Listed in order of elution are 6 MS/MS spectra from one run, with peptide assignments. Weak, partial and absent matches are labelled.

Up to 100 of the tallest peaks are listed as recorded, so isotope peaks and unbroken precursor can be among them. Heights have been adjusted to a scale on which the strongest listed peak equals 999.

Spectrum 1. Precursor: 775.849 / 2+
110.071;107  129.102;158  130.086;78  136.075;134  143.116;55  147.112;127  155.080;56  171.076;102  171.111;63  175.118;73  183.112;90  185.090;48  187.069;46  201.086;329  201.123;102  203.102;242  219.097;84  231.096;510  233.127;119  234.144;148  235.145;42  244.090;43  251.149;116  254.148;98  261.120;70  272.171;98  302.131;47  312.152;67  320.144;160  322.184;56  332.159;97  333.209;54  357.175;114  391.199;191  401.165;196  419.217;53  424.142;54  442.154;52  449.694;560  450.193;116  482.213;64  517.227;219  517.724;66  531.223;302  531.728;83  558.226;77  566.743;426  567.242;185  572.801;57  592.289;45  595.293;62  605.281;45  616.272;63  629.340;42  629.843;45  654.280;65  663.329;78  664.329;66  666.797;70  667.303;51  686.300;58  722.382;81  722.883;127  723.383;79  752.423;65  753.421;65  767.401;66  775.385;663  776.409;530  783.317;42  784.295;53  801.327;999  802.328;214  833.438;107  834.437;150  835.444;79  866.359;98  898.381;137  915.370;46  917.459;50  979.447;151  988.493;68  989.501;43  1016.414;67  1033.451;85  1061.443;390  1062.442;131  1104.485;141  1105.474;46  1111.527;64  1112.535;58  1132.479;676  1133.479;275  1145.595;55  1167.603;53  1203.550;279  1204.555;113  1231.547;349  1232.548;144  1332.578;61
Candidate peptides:
- RPSANC[Carbamidomethyl]DPYAVTEA, very strong
Modified residues: carbamidomethylation on C6; Matched intensity: 60%; Bonds covered: 7 of 13; Neutral mass: 1549.683 Da
Interpreted peaks: b7 at 801.327, b10 at 1132.479, b8^2+ at 449.694, internal TE at 231.096, b10^2+ at 566.743, b9 at 1061.443, b11 at 1231.547, y2-H2O at 201.086, b9^2+ at 531.223, a11 at 1203.550, b10 M+1 at 1133.479, internal TE-CO at 203.102, b7 M+1 at 802.328, b7^2+ at 401.165, b10^2+ M+1 at 567.242, y3 at 320.144, b11 M+1 at 1232.548, a10 at 1104.485, b8 at 898.381, imm. Y at 136.075, b9 M+1 at 1062.442, internal PY-CO at 233.127, b8^2+ M+1 at 450.193, a11 M+1 at 1204.555, internal VT at 201.123, internal PYA at 332.159, internal VT-H2O at 183.112, a9 at 1033.451, y2 at 219.097, b9^2+ M+1 at 531.728, b10-NH3^2+ at 558.226, internal PY at 261.120, b12^2+ at 666.797, internal AV at 171.111, b11^2+ at 616.272, b6 at 686.300, internal AV-CO at 143.116, b7-NH3 at 784.295, b12^2+ M+1 at 667.303, internal PS at 185.090, y3-H2O at 302.131, b7-H2O at 783.317

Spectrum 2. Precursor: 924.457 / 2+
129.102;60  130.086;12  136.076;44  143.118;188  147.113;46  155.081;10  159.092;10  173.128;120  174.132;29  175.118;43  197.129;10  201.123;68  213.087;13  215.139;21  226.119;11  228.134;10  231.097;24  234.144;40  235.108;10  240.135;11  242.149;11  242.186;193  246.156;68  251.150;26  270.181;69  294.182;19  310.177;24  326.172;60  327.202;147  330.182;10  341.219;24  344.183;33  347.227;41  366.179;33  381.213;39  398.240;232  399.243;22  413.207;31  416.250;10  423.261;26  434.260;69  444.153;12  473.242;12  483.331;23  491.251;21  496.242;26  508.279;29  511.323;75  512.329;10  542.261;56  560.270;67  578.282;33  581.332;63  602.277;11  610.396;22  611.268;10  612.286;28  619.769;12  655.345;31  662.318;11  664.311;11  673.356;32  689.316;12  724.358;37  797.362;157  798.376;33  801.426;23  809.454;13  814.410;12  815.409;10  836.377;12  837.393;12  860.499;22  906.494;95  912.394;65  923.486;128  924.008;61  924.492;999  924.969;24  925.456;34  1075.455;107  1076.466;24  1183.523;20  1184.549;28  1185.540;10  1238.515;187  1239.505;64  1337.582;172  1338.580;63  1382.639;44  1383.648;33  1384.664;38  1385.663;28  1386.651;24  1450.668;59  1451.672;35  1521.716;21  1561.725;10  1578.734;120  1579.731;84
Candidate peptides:
- [Carbamidomethyl]-LVGAIVYYDGQHNDAR, moderate
Neutral mass: 1846.899 Da
Interpreted peaks: b4 at 398.240, a2 at 242.186, a1 at 143.118, y10 at 1238.515, y11 at 1337.582, y7 at 797.362, b3 at 327.202, y14 at 1578.734, y9 at 1075.455, y14 M+1 at 1579.731, b5 at 511.323, b2 at 270.181, y2 at 246.156, y8 at 912.394, y11 M+1 at 1338.580, y12 at 1450.668, imm. Y at 136.076, y1 at 175.118, y12 M+1 at 1451.672, y5 at 612.286, y9 M+1 at 1076.466, internal VGAI at 341.219, a5 at 483.331, b4 M+1 at 399.243, b6 at 610.396, y13 at 1521.716, y10^2+ at 619.769, b15^2+ at 837.393, internal GAI at 242.149, b5 M+1 at 512.329, internal VGA at 228.134

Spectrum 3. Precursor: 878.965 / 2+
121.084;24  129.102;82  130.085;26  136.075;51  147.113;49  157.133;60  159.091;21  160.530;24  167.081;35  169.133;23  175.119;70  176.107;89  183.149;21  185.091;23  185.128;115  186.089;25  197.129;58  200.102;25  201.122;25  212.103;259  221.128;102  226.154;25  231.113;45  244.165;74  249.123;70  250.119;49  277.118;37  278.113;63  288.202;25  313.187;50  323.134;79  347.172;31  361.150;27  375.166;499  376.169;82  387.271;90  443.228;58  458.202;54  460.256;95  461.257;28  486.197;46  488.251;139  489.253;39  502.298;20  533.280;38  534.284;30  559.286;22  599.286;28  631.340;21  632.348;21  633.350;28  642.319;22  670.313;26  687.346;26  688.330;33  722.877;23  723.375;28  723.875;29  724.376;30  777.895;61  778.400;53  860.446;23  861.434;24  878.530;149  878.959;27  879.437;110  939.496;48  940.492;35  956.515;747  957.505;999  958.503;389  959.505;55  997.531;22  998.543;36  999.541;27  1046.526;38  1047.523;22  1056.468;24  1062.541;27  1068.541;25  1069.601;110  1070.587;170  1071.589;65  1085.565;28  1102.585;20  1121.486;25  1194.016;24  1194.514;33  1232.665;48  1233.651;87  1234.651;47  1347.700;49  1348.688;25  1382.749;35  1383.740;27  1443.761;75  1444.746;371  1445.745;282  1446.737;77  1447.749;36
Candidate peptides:
- IAQPNYIPTQQ[Deamidated]DVLR, strong
Modified residues: deamidation on Q11; Matched intensity: 54%; Bonds covered: 12 of 14; Neutral mass: 1755.915 Da
Interpreted peaks: y8 at 957.505, internal PNY at 375.166, y8 M+1 at 958.503, y12 at 1444.746, y12 M+1 at 1445.745, y9 at 1070.587, internal PNYI at 488.251, b2 at 185.128, y3 at 387.271, y10 at 1233.651, internal PNY M+1 at 376.169, y12 M+2 at 1446.737, y1 at 175.119, y9 M+1 at 1071.589, y13-H2O^2+ at 777.895, a2 at 157.133, y8 M+2 at 959.505, y13-H2O^2+ M+1 at 778.400, imm. Y at 136.075, b3 at 313.187, y11 at 1347.700, y8-H2O at 939.496, y10 M+1 at 1234.651, internal PNYI M+1 at 489.253, y12 M+3 at 1447.749, y8-H2O M+1 at 940.492, y12^2+ M+3 at 724.376, y12^2+ M+2 at 723.875, y12^2+ M+1 at 723.375, precursor^2+ at 878.959, b6-NH3 at 670.313, b6 at 687.346, y2 at 288.202, y12^2+ at 722.877, y7 at 860.446, y5 at 631.340, y4 at 502.298

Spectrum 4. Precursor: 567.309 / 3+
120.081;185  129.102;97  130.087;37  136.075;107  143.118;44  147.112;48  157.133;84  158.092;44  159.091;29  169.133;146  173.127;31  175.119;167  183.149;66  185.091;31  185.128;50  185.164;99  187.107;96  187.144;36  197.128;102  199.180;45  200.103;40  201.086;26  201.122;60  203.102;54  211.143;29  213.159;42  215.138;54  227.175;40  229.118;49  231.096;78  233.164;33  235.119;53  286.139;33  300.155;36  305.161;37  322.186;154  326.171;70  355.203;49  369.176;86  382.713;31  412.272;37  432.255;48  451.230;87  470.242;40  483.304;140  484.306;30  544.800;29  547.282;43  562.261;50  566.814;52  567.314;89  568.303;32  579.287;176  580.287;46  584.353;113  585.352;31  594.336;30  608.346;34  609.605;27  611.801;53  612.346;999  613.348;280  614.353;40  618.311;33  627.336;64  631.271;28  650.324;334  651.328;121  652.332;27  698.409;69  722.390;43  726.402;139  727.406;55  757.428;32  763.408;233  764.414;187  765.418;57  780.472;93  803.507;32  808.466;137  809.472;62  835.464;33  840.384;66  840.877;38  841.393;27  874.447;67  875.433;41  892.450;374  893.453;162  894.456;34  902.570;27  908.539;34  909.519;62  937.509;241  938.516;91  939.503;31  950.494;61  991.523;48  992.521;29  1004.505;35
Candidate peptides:
- [Carbamidomethyl]-RVVAEPVELAQEFR, moderate
Neutral mass: 1698.905 Da
Interpreted peaks: b5 at 612.346, y7 at 892.450, y5 at 650.324, b5 M+1 at 613.348, b8 at 937.509, y6 at 763.408, y6 M+1 at 764.414, imm. F at 120.081, y4 at 579.287, y1 at 175.119, y7 M+1 at 893.453, y2 at 322.186, internal PV-CO at 169.133, b4 at 483.304, b7 at 808.466, y5 M+1 at 651.328, a5 at 584.353, internal PV at 197.128, a7 at 780.472, b8 M+1 at 938.516, y3 at 451.230, internal LA-CO at 157.133, internal EPV at 326.171, y7-H2O at 874.447, a8 at 909.519, b7 M+1 at 809.472, internal VE-CO at 201.122, y6 M+2 at 765.418, y4-NH3 at 562.261, internal LA at 185.128, internal VE at 229.118, b6^2+ at 355.203, y8 at 991.523, y4 M+1 at 580.287, y1-NH3 at 158.092, b5 M+2 at 614.353, internal AQ at 200.103, y2-NH3 at 305.161, internal VAE at 300.155, y7 M+2 at 894.456, a5 M+1 at 585.352, b4 M+1 at 484.306, b5-H2O at 594.336, y8 M+1 at 992.521, y5 M+2 at 652.332, internal AE at 201.086

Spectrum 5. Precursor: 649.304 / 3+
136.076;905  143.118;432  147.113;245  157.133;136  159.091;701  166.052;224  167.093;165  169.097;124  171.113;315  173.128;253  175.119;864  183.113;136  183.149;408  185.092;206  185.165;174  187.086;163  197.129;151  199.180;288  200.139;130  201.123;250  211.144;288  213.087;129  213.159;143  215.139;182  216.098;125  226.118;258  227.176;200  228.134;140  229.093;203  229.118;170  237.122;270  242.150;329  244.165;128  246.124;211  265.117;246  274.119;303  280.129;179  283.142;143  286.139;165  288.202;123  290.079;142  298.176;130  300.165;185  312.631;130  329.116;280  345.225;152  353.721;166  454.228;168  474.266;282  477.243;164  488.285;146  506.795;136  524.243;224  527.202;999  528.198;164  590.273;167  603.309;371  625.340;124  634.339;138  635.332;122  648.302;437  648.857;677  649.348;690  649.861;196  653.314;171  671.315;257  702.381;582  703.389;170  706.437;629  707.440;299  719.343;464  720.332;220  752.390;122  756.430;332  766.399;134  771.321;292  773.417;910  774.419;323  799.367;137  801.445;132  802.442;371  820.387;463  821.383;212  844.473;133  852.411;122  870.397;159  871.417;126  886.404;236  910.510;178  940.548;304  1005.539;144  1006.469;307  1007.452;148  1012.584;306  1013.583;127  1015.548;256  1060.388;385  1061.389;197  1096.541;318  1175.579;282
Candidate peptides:
- [Carbamidomethyl]-HSMNPFC[Carbamidomethyl]EIAVEEAVR, weak
- H[Carbamidomethyl]SMNPFC[Carbamidomethyl]EIAVEEAVR, very weak
- HSM[Carbamidomethyl]NPFC[Carbamidomethyl]EIAVEEAVR, very weak
Too few site-determining ions to place the modification firmly.
Neutral mass: 1944.890 Da
Interpreted peaks for the first candidate: b4 at 527.202, y7 at 773.417, y1 at 175.119, y6 at 702.381, b8 at 1060.388, y5 at 603.309, y7 M+1 at 774.419, b6 at 771.321, y4 at 474.266, y10 at 1175.579, y9 at 1015.548, b15^2+ at 886.404, b8 M+1 at 1061.389, y11-NH3^2+ at 653.314, y6 M+1 at 703.389, a1 at 167.093, y3 at 345.225, b5^2+ at 312.631

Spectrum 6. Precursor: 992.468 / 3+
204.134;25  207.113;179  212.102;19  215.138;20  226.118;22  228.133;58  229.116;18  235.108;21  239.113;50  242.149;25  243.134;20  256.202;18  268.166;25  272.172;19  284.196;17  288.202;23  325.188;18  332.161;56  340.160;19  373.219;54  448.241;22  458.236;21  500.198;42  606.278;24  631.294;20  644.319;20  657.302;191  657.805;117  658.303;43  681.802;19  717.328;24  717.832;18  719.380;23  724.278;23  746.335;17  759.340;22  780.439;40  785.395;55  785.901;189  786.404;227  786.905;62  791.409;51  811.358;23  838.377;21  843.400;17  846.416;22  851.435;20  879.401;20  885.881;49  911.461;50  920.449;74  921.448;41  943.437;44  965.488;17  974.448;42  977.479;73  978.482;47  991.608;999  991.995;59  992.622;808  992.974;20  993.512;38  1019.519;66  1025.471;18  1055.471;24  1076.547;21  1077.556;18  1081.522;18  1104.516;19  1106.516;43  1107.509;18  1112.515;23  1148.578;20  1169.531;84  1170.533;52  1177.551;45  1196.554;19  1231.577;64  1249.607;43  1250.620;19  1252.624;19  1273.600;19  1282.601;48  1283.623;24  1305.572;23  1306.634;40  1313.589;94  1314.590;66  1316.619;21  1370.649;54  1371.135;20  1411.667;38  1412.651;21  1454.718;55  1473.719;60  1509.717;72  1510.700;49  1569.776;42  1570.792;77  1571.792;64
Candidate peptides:
- [Carbamidomethyl]-LLSQEEGEYFNVPVPPEGSEGNEELR, very weak
Neutral mass: 2974.382 Da
Interpreted peaks: y12^2+ at 657.302, y12^2+ M+1 at 657.805, y12 at 1313.589, y14 at 1509.717, y12 M+1 at 1314.590, b8 at 943.437, y12^2+ M+2 at 658.303, b9 at 1106.516, y2 at 288.202, y13 at 1412.651, a2 at 256.202, y19^2+ at 1081.522, b2 at 284.196

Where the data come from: The biological material was derived from Mus musculus. Sample details: genotype: wild type. For digestion, trypsin was used. Setup: Q Exactive Plus, HCD.